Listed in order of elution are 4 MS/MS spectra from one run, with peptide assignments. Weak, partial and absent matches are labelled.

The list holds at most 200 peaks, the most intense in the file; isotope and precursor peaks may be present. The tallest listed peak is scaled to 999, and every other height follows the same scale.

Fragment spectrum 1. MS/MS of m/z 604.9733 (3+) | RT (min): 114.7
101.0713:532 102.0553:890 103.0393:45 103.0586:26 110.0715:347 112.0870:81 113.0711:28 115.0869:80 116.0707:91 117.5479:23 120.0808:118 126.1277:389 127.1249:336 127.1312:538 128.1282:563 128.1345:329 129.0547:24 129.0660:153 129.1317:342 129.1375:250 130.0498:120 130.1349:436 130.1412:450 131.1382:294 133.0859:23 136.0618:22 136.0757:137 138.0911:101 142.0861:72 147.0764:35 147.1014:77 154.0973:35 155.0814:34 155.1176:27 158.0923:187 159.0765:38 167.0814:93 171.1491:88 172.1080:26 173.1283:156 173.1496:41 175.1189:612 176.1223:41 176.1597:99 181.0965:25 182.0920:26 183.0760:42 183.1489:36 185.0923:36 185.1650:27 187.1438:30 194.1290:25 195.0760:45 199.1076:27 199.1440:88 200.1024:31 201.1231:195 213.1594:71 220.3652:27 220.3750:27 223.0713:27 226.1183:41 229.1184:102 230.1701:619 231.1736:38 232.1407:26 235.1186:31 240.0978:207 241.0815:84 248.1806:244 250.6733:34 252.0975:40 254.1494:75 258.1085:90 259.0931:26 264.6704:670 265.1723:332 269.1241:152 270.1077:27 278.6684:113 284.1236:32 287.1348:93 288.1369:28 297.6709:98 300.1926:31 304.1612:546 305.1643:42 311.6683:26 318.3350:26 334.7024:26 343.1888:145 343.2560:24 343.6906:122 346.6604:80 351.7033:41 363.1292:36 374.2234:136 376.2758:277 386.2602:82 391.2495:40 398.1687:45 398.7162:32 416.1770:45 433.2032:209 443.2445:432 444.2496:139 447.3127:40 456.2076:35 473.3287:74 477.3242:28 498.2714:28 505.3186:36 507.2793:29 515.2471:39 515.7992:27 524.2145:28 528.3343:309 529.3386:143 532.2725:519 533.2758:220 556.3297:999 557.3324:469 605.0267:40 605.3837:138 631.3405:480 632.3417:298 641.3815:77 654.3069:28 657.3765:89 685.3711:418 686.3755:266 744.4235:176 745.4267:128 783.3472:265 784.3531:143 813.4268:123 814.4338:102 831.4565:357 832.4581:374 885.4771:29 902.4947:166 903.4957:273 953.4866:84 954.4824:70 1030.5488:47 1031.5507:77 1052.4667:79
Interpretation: [TMT6plex]-SGS[Phospho]IEQASLVVEER 98%
Elemental formula: C70[13C]4H127N19[15N]O30P
Calculated monoisotopic mass: 1811.8869 Da
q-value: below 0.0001
Protein's organism: Mus musculus
Fragment assignments:
ion	m/z
Q immonium	101.0713
E immonium	102.0553
E immonium M+1	103.0586
R-NH3 immonium	112.0870
reporter	126.1277
reporter	127.1249
reporter	127.1312
reporter	128.1282
reporter	128.1345
reporter	129.1317
reporter	129.1375
reporter	130.1349
reporter	130.1412
reporter	131.1382
y1-NH3	158.0923
internal AS	159.0765
internal VV-CO	171.1491
internal QA-CO	172.1080
internal SL-CO	173.1283
y1	175.1189
y1 M+1	176.1223
internal LV-CO	185.1650
internal VV	199.1440
internal QA	200.1024
internal SL	201.1231
internal LV	213.1594
internal VE	229.1184
cleaved tag	230.1701
cleaved tag M+1	231.1736
internal EQ-H2O	240.0978
internal EE-H2O	241.0815
internal EQ	258.1085
internal EE	259.0931
y2-NH3	287.1348
y2-NH3 M+1	288.1369
internal SLV	300.1926
y2	304.1612
y2 M+1	305.1643
b2	374.2234
y3-NH3	416.1770
y3	433.2032
b3-H3PO4	443.2445
b3-H3PO4 M+1	444.2496
y4-NH3	515.2471
y4	532.2725
y4 M+1	533.2758
b4-H3PO4	556.3297
b4-H3PO4 M+1	557.3324
y5	631.3405
y5 M+1	632.3417
b4	654.3069
b5-H3PO4	685.3711
b5-H3PO4 M+1	686.3755
y6	744.4235
y6 M+1	745.4267
b5	783.3472
b5 M+1	784.3531
b6-H3PO4	813.4268
b6-H3PO4 M+1	814.4338
y7	831.4565
y7 M+1	832.4581
y8	902.4947
y9	1030.5488

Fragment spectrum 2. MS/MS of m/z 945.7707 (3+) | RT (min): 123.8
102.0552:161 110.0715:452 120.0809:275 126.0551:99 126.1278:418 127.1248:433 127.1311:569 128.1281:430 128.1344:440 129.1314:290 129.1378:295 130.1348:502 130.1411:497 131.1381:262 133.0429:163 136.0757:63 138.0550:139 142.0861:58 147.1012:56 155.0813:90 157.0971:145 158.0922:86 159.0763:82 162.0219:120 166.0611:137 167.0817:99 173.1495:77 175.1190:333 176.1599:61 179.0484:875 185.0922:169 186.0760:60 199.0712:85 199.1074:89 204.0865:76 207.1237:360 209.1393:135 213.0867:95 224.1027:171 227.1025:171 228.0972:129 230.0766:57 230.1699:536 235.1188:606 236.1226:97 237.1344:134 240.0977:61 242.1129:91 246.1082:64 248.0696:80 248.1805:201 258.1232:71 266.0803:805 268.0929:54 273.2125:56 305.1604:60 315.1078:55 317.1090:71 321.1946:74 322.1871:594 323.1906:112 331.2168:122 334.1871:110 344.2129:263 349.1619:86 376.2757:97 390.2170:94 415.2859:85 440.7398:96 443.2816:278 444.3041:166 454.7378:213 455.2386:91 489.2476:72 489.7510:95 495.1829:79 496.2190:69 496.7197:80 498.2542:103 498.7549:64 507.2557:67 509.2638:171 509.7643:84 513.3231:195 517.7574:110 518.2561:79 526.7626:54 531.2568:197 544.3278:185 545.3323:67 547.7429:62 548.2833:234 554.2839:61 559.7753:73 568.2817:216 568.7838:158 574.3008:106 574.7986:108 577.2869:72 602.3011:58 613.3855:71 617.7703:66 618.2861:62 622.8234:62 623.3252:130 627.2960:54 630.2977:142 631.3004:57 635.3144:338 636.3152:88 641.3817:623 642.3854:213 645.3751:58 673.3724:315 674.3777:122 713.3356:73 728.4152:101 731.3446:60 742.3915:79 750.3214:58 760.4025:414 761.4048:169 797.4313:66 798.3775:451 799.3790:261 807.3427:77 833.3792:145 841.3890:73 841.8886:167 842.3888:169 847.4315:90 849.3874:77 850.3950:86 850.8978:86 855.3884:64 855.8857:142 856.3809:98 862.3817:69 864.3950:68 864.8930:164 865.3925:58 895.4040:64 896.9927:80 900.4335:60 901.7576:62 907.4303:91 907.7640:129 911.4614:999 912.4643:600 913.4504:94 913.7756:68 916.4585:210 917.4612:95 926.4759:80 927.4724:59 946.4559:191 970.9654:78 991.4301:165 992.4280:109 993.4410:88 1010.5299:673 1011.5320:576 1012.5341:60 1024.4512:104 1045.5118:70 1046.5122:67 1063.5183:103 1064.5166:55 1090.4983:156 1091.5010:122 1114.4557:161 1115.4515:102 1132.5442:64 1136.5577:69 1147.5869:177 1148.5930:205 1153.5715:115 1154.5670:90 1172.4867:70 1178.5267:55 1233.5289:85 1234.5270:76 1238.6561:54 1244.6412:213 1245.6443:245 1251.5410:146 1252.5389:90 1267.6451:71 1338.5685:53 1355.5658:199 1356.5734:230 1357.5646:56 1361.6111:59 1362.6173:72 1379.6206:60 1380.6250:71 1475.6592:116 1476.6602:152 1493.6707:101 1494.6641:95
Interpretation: [TMT6plex]-NVTESSS[Phospho]FSGGDNPHVLYSPEFR 80% / [TMT6plex]-NVTESSSFS[Phospho]GGDNPHVLYSPEFR 15%
Protein's organism: Mus musculus
Fragment assignments (top candidate):
ion	m/z
E immonium	102.0552
H immonium	110.0715
F immonium	120.0809
reporter	126.1278
reporter	127.1248
reporter	127.1311
reporter	128.1281
reporter	128.1344
reporter	129.1314
reporter	129.1378
reporter	130.1348
reporter	130.1411
reporter	131.1381
Y immonium	136.0757
y1-NH3	158.0922
y1	175.1190
internal GGD	230.0766
cleaved tag	230.1699
y2-NH3	305.1604
internal SGGD	317.1090
y2	322.1871
y2 M+1	323.1906
internal PHV	334.1871
b1	344.2129
internal NPH	349.1619
a2	415.2859
b2	443.2816
y4-NH3	531.2568
b3	544.3278
b3 M+1	545.3323
y4	548.2833
y9²⁺	574.3008
y9²⁺ M+1	574.7986
y5-NH3	618.2861
y10²⁺	622.8234
y5	635.3144
y5 M+1	636.3152
a4	645.3751
b4	673.3724
b4 M+1	674.3777
b5-H2O	742.3915
b5	760.4025
b5 M+1	761.4048
y6	798.3775
y6 M+1	799.3790
b6	847.4315
b15-H3PO4²⁺	864.3950
y7	911.4614
y7 M+1	912.4643
b7-H3PO4	916.4585
b7-H3PO4 M+1	917.4612
y8	1010.5299
y8 M+1	1011.5320
y8 M+2	1012.5341
b8-H3PO4	1063.5183
b8-H3PO4 M+1	1064.5166
y9	1147.5869
y9 M+1	1148.5930
y10	1244.6412
y10 M+1	1245.6443
b12-H3PO4	1379.6206
b12-H3PO4 M+1	1380.6250
b13-H3PO4	1493.6707
b13-H3PO4 M+1	1494.6641

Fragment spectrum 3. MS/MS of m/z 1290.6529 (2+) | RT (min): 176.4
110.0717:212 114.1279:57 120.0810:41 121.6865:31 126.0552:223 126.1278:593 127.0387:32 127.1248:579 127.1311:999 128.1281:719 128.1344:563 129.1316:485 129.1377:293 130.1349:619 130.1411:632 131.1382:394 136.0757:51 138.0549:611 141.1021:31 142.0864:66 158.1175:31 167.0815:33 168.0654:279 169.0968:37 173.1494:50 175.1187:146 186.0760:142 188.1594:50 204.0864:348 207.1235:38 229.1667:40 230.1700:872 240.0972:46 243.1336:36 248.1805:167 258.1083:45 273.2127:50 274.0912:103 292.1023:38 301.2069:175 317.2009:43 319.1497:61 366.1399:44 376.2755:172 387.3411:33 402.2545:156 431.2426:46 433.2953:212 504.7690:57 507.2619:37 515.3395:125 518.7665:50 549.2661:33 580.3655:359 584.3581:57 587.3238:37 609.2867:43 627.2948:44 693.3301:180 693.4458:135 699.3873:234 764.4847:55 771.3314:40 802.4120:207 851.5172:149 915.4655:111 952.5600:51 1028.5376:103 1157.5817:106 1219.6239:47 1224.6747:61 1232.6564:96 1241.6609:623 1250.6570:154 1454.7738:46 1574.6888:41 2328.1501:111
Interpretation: [TMT6plex]-ATLS[Phospho]DSEIETNSATSAIFGK[TMT6plex] 75% / [TMT6plex]-ATLSDS[Phospho]EIETNSATSAIFGK[TMT6plex] 25%
Protein's organism: Mus musculus
Fragment assignments (top candidate):
ion	m/z
F immonium	120.0810
reporter	126.1278
reporter	127.1248
reporter	127.1311
reporter	128.1281
reporter	128.1344
reporter	129.1316
reporter	129.1377
reporter	130.1349
reporter	130.1411
reporter	131.1382
cleaved tag	230.1700
a1	273.2127
b1	301.2069
y1	376.2755
b2	402.2545
y2	433.2953
b3	515.3395
y3	580.3655
b4-H3PO4	584.3581
y4	693.4458
b5-H3PO4	699.3873
y5	764.4847
y6	851.5172
b7-H3PO4	915.4655
y7	952.5600
b8-H3PO4	1028.5376
b9-H3PO4	1157.5817
y10	1224.6747
precursor-H3PO4²⁺	1241.6609
y12	1454.7738

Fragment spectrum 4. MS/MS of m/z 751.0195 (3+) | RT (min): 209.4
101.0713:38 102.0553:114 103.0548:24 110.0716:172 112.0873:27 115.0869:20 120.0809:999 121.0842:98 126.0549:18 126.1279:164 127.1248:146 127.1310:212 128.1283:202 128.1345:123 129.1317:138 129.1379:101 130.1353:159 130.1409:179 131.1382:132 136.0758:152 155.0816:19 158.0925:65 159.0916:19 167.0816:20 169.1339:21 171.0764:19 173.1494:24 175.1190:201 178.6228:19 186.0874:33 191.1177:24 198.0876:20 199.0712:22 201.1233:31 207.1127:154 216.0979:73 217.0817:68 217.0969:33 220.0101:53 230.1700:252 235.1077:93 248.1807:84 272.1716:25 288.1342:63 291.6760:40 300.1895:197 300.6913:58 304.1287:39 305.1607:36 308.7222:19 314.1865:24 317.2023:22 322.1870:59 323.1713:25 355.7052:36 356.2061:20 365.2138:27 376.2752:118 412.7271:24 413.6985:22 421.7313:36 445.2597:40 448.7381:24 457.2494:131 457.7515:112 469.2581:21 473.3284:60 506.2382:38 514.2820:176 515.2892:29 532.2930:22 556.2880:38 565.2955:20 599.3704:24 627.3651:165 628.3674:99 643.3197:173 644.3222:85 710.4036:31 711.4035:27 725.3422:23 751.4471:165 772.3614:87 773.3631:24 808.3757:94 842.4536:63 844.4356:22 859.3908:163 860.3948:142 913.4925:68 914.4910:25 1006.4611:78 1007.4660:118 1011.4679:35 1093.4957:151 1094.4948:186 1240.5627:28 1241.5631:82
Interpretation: [TMT6plex]-SQS[Phospho]LTNAFSFSESSFFR 98%
Elemental formula: C95[13C]4H145N23[15N]O34P
Calculated monoisotopic mass: 2250.0197 Da
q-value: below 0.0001
Protein's organism: Mus musculus
Fragment assignments:
ion	m/z
Q immonium	101.0713
E immonium	102.0553
R-NH3 immonium	112.0873
F immonium	120.0809
F immonium M+1	121.0842
reporter	126.1279
reporter	127.1248
reporter	127.1310
reporter	128.1283
reporter	128.1345
reporter	129.1317
reporter	129.1379
reporter	130.1353
reporter	130.1409
reporter	131.1382
y1-NH3	158.0925
y1	175.1190
internal NA	186.0874
internal TN-H2O	198.0876
internal SE-H2O	199.0712
internal FS-CO	207.1127
internal TN	216.0979
internal SE	217.0817
internal FS-H2O	217.0969
cleaved tag	230.1700
internal FS	235.1077
y2-NH3	305.1607
b1	317.2023
y2	322.1870
b2	445.2597
y3	469.2581
b3-H3PO4	514.2820
b3-H3PO4 M+1	515.2892
y4	556.2880
b4-H3PO4	627.3651
b4-H3PO4 M+1	628.3674
y5	643.3197
y5 M+1	644.3222
b4	725.3422
y6	772.3614
y6 M+1	773.3631
b5-H2O	808.3757
b6-H3PO4	842.4536
y7	859.3908
y7 M+1	860.3948
b7-H3PO4	913.4925
b7-H3PO4 M+1	914.4910
y8	1006.4611
b7	1011.4679
y9	1093.4957
y9 M+1	1094.4948
y10	1240.5627

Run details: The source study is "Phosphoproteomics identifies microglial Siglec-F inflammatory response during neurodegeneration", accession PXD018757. The sample was sourced from Mus musculus. Recorded for this sample: method: TMT labelled, phosphopeptide enrichment, LC-MS/MS. Peptides were generated by digestion with trypsin. Frag. method: HCD.